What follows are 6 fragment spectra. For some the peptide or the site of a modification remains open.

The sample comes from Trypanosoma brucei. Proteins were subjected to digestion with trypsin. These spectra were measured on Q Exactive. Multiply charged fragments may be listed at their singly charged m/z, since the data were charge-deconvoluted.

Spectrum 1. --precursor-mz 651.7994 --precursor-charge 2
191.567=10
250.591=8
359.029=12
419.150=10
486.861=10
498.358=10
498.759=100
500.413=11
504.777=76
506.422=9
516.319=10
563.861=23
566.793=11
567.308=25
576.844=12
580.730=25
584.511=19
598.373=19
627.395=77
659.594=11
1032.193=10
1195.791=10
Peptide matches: no confident match
Measured neutral mass: 1301.584 Da

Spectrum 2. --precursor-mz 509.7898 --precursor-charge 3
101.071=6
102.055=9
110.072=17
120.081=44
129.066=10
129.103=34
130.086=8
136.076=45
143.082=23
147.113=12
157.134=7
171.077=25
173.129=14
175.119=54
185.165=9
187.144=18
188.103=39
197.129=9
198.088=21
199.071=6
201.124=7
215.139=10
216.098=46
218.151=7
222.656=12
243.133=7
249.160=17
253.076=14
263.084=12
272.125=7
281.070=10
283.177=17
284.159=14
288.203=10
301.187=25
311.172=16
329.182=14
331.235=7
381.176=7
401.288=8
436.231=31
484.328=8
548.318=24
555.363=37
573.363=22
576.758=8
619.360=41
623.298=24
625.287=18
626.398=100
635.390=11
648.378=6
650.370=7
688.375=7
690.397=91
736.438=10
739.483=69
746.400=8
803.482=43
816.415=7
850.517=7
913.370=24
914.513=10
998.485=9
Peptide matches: none found
Measured neutral mass: 1526.348 Da

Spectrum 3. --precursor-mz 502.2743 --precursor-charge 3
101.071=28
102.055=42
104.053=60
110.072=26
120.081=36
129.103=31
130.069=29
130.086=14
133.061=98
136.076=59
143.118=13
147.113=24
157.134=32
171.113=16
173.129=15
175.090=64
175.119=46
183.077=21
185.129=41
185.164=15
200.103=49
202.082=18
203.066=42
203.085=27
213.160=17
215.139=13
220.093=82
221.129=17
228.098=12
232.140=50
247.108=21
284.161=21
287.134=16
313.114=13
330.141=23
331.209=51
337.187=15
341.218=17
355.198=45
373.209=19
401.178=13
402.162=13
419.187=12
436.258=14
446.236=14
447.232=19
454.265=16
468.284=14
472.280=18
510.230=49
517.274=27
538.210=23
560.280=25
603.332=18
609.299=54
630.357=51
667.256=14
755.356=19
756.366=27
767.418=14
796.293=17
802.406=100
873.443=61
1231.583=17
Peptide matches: no confident match
Measured neutral mass: 1503.801 Da

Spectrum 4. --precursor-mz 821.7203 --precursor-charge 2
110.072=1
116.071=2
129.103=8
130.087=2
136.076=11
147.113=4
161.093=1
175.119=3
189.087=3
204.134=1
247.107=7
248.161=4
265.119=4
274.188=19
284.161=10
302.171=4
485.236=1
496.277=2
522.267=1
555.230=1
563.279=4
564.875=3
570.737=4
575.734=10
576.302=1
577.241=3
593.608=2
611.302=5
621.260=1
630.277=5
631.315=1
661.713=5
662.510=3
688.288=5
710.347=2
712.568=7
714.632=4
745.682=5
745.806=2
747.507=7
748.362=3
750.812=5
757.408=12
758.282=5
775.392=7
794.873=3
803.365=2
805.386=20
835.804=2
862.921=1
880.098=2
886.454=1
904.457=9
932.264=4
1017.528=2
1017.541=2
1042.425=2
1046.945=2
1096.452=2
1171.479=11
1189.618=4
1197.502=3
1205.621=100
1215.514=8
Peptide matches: no peptide assigned
Measured neutral mass: 1641.426 Da

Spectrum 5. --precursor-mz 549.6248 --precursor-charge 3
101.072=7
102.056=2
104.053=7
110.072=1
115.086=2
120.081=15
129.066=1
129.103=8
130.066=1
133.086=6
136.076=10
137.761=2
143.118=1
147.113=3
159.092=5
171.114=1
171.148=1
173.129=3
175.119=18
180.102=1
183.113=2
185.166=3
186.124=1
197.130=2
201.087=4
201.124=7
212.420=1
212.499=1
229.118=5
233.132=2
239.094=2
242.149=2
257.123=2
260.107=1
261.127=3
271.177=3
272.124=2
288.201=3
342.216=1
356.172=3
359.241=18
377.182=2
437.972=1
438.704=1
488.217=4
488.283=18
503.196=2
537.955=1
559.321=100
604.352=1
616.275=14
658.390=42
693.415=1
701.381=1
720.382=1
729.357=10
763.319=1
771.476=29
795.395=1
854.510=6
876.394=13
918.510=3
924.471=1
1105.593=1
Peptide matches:
1. LDMQQLM(+15.99)LVAEALR [very strong, 99%]
Cleavages seen: 11 of 13
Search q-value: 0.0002
Measured neutral mass: 1645.853 Da
Stretches of unproven order: L1-D2, M3-Q4
Assigned peaks:
559.321 y5
658.390 y6
771.476 y7
175.119 y1
359.241 y3
488.283 y4
616.275 b5
876.394 b7
729.357 b6
104.053 immonium M
101.072 immonium Q
201.124 a2
854.510 y8-CH4SO
229.118 b2
488.217 b4
201.087 internal AE
288.201 y2
261.127 internal LM(+15.99)
271.177 y2-NH3
918.510 y8
272.124 internal AEA
242.149 internal QL
257.123 internal QQ
102.056 immonium E
233.132 internal LM(+15.99)-CO
503.196 internal DMQQ
143.118 internal VA-CO
171.114 internal VA
260.107 internal MQ
342.216 y3-NH3

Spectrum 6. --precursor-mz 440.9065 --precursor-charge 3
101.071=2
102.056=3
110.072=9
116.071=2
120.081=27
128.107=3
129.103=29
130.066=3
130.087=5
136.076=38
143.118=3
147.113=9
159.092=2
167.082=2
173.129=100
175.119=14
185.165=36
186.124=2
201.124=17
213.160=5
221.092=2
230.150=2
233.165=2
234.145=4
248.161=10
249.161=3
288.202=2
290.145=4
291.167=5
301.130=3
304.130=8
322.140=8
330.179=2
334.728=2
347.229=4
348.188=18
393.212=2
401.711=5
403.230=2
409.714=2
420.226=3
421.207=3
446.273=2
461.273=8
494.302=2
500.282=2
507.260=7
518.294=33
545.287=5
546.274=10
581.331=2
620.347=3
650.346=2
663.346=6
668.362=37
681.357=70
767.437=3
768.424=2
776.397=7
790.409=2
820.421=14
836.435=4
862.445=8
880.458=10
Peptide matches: none found
Measured neutral mass: 1319.698 Da